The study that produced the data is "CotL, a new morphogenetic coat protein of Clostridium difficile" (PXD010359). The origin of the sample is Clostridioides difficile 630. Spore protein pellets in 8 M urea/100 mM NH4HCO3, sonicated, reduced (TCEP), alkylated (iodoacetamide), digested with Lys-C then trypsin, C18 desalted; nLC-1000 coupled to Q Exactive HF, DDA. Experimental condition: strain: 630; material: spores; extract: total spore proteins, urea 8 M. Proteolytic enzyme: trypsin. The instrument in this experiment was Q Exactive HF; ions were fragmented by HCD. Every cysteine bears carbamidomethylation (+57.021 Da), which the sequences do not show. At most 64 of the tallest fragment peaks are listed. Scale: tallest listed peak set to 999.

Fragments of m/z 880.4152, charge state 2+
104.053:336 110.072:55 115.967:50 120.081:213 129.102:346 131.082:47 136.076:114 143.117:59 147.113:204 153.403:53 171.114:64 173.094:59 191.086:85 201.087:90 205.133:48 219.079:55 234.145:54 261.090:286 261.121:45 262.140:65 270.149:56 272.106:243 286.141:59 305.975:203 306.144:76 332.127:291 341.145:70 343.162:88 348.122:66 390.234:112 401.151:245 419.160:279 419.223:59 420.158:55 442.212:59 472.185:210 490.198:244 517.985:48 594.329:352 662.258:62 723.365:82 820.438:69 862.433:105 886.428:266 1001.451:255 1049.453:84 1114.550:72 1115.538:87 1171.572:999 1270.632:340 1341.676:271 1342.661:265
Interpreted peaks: M immonium at 104.053 | F immonium at 120.081 | y1-H2O at 129.102 | a2 at 131.082 | Y immonium at 136.076 | AV-CO internal at 143.117 | y1 at 147.113 | AV internal at 171.114 | SM-CO internal at 191.086 | EA internal at 201.087 | SM internal at 219.079 | ME internal at 261.090 | y2 at 262.140 | b3-H2O at 272.106 | GLD internal at 286.141 | MEA internal at 332.127 | SME internal at 348.122 | y3 at 390.234 | b4-H2O at 401.151 | b4 at 419.160 | b5-H2O at 472.185 | b5 at 490.198 | y5 at 594.329 | y6 at 723.365 | y7 at 886.428 | y8 at 1001.451 | y9 at 1114.550 | y10 at 1171.572 | y11 at 1270.632 | y12 at 1341.676
Proposed peptide: ASMEAVGLDYEGFKDK (firm, 99%)
Mods: none | Calculated mass: 1758.8135 Da | Error: +1.4 ppm | Protein match: Energy-coupling factor transporter ATP-binding protein EcfA2 (ecfA2, Q18CI9) | Protein positions: 125-140 | Precursor neutral mass: 1758.816 Da | Residues whose order the peaks leave open: A1-E4, G12-F13